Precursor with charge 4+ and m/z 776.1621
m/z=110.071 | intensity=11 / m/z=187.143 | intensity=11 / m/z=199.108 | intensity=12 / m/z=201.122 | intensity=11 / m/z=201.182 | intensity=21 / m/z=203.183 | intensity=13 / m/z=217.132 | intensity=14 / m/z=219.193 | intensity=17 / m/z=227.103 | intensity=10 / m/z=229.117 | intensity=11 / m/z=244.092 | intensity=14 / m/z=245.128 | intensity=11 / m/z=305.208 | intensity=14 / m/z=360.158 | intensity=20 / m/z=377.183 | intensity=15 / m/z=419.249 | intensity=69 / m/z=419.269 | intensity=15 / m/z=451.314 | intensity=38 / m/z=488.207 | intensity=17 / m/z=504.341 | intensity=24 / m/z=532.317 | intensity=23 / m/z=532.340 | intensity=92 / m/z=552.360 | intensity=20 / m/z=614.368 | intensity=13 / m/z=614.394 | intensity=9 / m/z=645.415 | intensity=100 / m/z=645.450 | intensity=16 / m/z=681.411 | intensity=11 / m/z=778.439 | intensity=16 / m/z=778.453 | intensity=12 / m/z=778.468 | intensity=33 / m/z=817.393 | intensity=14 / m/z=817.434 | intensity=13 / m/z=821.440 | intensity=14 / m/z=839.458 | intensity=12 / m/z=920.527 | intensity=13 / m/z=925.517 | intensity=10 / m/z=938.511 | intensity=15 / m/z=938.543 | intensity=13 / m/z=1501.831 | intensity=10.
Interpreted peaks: y(1) +K[iTRAQ8plex] (451.314), y(2) +T (552.360), y(3) +E (681.411), y(4) +P (778.468), y(5) +F (925.517), b(1) +[iTRAQ8plex]-N (419.249), b(2) +I (532.340), b(3) +I (645.415), a(2) (504.341), internal DL-CO (201.122), internal PF-CO (217.132), internal DL (229.117), internal DQ (244.092), internal PF (245.128), internal PFDQ (488.207), intact tag (305.208)
Assignment: [iTRAQ8plex]-NIIPFDQMTIEDLNEVFPETK[iTRAQ8plex]
Estimated probability: 0.90
Next best: n/a
Modified residues: an iTRAQ 8-plex tag on the N-terminus and an iTRAQ 8-plex tag on K21 | Chemical formula: C126[13C]14H221N31[15N]2O43S | Share of listed intensity explained: 59% | Bond coverage: 8 of 20 | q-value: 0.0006

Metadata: The sample material stems from Felis catus. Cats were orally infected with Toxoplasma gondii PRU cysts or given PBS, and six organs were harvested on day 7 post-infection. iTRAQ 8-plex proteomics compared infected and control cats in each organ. Conditions of this sample: time: 7 days post-infection. Cleaved with trypsin. Spectrometer: TripleTOF 5600.